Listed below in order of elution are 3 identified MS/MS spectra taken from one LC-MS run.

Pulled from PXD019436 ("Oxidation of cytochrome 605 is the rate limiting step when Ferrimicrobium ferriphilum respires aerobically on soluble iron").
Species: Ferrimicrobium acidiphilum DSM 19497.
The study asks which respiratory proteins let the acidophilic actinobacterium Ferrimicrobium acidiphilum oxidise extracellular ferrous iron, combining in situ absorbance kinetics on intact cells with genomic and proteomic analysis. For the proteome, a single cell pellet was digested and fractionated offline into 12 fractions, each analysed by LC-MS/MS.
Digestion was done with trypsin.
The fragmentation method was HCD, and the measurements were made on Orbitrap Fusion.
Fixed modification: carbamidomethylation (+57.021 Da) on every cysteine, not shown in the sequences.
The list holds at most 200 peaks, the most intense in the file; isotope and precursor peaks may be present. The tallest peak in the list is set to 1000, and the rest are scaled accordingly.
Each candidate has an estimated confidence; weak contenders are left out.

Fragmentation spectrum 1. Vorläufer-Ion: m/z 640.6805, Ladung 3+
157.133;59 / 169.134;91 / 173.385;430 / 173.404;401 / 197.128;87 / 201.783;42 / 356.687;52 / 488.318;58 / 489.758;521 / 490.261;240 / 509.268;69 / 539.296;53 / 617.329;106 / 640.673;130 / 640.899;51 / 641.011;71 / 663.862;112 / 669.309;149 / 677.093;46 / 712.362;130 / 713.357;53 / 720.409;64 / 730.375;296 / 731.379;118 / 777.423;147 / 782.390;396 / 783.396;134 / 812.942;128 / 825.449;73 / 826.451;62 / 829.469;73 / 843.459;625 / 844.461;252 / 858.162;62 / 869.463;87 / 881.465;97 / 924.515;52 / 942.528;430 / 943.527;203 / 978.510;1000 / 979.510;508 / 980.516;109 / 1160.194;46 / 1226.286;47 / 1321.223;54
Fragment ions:
509.268  y5
669.309  y6
782.390  y7
881.465  y8
978.510  y9
489.758  y9++
539.296  y10++
730.375  b7
843.459  b8
942.528  b9
712.362  b7-H2O
356.687  b7-H2O++
825.449  b8-H2O
924.515  b9-H2O
169.134  VP-CO internal
197.128  VP internal
490.261  y9++ 13C
731.379  b7 13C
783.396  y7 13C
826.451  b8-H2O 13C
844.461  b8 13C
943.527  b9 13C
979.510  y9 13C
980.516  y9 13C2
Interpretation: KATIDNSLVPVLCGSAFK - fairly high, 90%
Calculated mass: 1919.0186 Da; Error: +0.5 ppm; Intensity explained: 72%; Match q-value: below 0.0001

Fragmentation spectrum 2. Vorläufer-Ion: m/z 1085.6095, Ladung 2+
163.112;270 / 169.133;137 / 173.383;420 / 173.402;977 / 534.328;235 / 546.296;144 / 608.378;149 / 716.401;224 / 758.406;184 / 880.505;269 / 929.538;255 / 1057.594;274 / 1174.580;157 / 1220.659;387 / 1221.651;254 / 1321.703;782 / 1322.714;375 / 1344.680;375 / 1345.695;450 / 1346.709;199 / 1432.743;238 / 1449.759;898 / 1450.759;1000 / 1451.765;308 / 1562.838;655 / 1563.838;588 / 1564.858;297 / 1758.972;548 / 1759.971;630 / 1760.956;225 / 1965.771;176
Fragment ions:
546.296  y4
716.401  y6
1057.594  y9
1220.659  y10
1321.703  y11
1449.759  y12
1562.838  y13
1758.972  y15
608.378  b6
1432.743  y12-NH3
1322.714  y11 13C
1450.759  y12 13C
1451.765  y12 13C2
1563.838  y13 13C
1759.971  y15 13C
Interpretation: LLANPVIQTYEIVAVEELR - fairly high, 90%
Calculated mass: 2169.2045 Da; Error: -0.0 ppm; Intensity explained: 60%; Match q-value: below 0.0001

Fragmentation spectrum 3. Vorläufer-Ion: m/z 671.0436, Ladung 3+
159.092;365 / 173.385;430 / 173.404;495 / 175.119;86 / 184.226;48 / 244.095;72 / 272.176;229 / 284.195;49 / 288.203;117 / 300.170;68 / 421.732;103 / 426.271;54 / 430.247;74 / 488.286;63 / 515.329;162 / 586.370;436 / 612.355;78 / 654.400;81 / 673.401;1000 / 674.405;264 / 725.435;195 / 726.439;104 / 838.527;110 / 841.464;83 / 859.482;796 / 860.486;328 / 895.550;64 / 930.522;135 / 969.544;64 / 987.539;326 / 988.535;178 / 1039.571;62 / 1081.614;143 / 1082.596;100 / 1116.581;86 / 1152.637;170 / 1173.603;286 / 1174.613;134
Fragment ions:
175.119  y1
288.203  y2
515.329  y4
586.370  y5
673.401  y6
859.482  y7
430.247  y7++
930.522  y8
987.539  y9
1116.581  y10
1173.603  y11
300.170  b2
654.400  b6
725.435  b7
838.527  b8
895.550  b9
1081.614  b11
1152.637  b12
841.464  y7-H2O
421.732  y7-NH3++
969.544  y9-H2O
272.176  a2
244.095  GEG internal
159.092  W immonium
674.405  y6 13C
726.439  b7 13C
860.486  y7 13C
988.535  y9 13C
1174.613  y11 13C
Interpretation: WIGLLAALGEGAWSANLLR - high, 99%
Calculated mass: 2010.1051 Da; Error: +1.9 ppm; Intensity explained: 82%; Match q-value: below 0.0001